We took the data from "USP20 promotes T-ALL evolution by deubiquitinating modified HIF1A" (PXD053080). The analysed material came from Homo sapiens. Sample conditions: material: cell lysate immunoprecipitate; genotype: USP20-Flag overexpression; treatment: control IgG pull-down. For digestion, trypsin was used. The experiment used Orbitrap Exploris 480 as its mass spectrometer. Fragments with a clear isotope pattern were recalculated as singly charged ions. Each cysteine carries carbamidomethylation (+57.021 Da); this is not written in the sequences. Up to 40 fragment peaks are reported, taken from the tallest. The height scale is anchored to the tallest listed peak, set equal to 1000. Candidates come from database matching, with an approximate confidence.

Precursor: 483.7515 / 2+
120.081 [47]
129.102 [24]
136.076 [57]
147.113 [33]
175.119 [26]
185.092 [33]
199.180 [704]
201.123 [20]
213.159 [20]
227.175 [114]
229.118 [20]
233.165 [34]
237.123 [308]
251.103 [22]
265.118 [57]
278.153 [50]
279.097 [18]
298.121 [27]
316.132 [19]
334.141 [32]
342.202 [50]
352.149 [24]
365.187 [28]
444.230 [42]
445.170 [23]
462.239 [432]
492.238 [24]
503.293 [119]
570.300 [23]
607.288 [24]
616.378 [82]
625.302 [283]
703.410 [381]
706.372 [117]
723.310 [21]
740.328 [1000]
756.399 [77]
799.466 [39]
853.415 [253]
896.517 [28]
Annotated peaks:
147.113  y(1)
278.153  y(2)
365.187  y(3)
462.239  y(4)
625.302  y(5)
740.328  y(6)
853.415  y(7)
227.175  b(2)
342.202  b(3)
129.102  y(1)-H2O
444.230  y(4)-H2O
607.288  y(5)-H2O
199.180  a(2)
185.092  int PS
201.123  int ID-CO
229.118  int ID
251.103  int DY-CO
279.097  int DY
298.121  int PSM-H2O
316.132  int PSM
136.076  immonium Y
Best hit: LIDYPSMK (prob. 99%)
Mods: none
Chemical formula: C44H71N9O13S
Theoretical neutral mass: 965.4892 Da
Error: -0.8 ppm
Matched intensity: 69%
Bonds covered: 7 of 7
Organism: Homo sapiens
Cleavage: one end was not made by the enzyme